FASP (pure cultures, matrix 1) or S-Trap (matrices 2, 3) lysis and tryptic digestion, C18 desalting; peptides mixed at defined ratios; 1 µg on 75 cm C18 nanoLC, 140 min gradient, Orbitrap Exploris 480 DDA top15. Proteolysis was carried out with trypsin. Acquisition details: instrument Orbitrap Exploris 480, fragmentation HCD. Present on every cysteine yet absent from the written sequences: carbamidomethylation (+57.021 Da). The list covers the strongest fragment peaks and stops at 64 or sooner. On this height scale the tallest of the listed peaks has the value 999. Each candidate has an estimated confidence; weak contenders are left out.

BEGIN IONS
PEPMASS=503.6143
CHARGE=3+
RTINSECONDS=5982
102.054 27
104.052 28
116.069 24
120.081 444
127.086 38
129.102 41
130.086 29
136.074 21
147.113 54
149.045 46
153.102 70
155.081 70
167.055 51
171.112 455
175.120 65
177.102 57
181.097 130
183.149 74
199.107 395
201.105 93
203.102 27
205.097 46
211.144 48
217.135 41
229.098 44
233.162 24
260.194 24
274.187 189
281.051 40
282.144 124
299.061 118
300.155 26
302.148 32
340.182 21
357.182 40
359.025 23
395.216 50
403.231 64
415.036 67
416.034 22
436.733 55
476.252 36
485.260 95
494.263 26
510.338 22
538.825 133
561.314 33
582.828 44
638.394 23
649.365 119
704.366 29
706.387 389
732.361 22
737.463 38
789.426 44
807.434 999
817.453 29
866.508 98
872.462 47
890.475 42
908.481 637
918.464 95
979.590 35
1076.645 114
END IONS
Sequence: FGPMPIEVQHLLK
P(correct): 99%
Molecular formula: C71H113N17O17S
Theoretical neutral mass: 1507.8221 Da
Explained intensity: 20%
Bonds covered: 10 of 12
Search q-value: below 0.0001
Identified fragments: 102.054 is imm E | 104.052 is imm M | 120.081 is imm F | 129.102 is y(1)-H2O | 130.086 is y(1)-NH3 | 147.113 is y(1) | 177.102 is a(2) | 205.097 is b(2) | 260.194 is y(2) | 302.148 is b(3) | 403.231 is y(10)+++ | 510.338 is y(4) | 538.825 is y(9)++ | 638.394 is y(5) | 737.463 is y(6) | 866.508 is y(7) | 979.590 is y(8) | 1076.645 is y(9)